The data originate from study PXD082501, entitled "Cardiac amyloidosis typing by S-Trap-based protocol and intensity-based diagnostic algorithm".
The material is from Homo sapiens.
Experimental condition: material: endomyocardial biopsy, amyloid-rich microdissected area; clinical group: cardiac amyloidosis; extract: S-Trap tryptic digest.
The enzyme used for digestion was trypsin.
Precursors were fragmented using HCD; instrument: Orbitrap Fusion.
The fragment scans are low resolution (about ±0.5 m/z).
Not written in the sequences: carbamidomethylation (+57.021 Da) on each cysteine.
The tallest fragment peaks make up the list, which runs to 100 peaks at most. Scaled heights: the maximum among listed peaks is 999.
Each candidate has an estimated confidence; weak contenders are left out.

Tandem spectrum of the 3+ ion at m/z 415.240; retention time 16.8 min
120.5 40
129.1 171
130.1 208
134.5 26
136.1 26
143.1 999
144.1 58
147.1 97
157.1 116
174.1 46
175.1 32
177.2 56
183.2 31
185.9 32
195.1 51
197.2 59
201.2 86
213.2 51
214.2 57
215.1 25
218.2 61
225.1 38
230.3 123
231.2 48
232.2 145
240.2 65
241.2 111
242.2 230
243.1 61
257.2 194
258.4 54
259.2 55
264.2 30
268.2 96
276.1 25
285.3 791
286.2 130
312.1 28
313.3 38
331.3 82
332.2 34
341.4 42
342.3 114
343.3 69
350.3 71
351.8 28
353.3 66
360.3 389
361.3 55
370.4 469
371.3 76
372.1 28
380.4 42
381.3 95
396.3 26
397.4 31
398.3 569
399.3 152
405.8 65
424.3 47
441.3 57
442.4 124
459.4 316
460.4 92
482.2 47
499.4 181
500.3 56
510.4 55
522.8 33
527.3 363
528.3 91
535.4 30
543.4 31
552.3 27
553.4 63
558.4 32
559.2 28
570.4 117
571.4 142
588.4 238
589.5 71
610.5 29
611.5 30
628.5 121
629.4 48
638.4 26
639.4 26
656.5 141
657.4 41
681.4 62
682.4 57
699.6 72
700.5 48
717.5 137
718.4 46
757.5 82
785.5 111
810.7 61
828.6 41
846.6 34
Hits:
#1 RQLEEEVK(me)AK (prob. 0.65)
#2 RQLEEEIKAK (prob. 0.15)
The evidence is split between these peptides.
Peaks accounted for (top candidate):
- y1, 147.1
- y2, 218.2
- y3, 360.3
- y4, 459.4
- y4(2+), 230.3
- y5, 588.4
- y6, 717.5
- b2, 285.3
- b2(2+), 143.1
- b3, 398.3
- b4, 527.3
- b5, 656.5
- b6, 785.5
- y1-17, 130.1
- y2-17, 201.2
- y3-18, 342.3
- y4-17, 442.4
- y5-18, 570.4
- y5-17, 571.4
- b2-17, 268.2
- b3-17, 381.3
- b4-17, 510.4
- a2, 257.2
- a3, 370.4
- a4, 499.4
- a1 or y1-18, 129.1
- y3 13C, 361.3
- b3 13C, 399.3
- y4 13C, 460.4
- b4 13C, 528.3
- y5 13C, 589.5
- b5 13C, 657.4
- y6 13C, 718.4